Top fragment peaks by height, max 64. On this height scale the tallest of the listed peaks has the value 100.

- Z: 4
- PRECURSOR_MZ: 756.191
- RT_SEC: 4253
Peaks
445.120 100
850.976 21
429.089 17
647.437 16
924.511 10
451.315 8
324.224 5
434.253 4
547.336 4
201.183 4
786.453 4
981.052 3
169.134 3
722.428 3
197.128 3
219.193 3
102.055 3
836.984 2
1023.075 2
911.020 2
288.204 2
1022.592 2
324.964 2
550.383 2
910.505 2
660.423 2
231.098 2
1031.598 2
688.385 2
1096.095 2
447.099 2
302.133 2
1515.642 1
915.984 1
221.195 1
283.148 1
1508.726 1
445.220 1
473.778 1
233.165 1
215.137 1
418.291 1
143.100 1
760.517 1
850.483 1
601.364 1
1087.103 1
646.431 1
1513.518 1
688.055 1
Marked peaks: imm. E = 102.055 | internal TEA = 302.133 | y3²⁺ = 324.224 | b1 = 434.253 | y1 = 451.315 | b2 = 547.336 | y2 = 550.383 | b8²⁺ = 601.364 | y3 = 647.437 | b3 = 660.423 | b10²⁺ = 722.428 | y4 = 760.517 | b11²⁺ = 786.453 | b12²⁺ = 850.976 | y13²⁺ = 911.020 | b13-NH3²⁺ = 915.984 | b13²⁺ = 924.511 | b14²⁺ = 981.052 | b15-NH3²⁺ = 1023.075 | b16-H2O²⁺ = 1087.103 | b16²⁺ = 1096.095
Potential peptides:
#1 [+304.2054]-EIITNAVRIEQEFLTEALPVK[+304.2054] - 0.99
PTMs: an iTRAQ 8-plex tag on the N-terminus and an iTRAQ 8-plex tag on K21
Chemical formula: C123[13C]14H229N33[15N]2O40
Cleavages seen: 14 of 20
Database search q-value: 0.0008
Protein match: Ribonucleoside-diphosphate reductase subunit M2 (Rrm2l1, A0ABK0LYA4)

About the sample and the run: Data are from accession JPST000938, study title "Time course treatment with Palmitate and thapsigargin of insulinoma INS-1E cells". Source species: Rattus rattus. Recorded for this sample: material: INS-1E insulinoma cells; strain: INS-1E. The protein sample was treated with trypsin for digestion. Spectra were recorded on LTQ Orbitrap Velos using HCD fragmentation.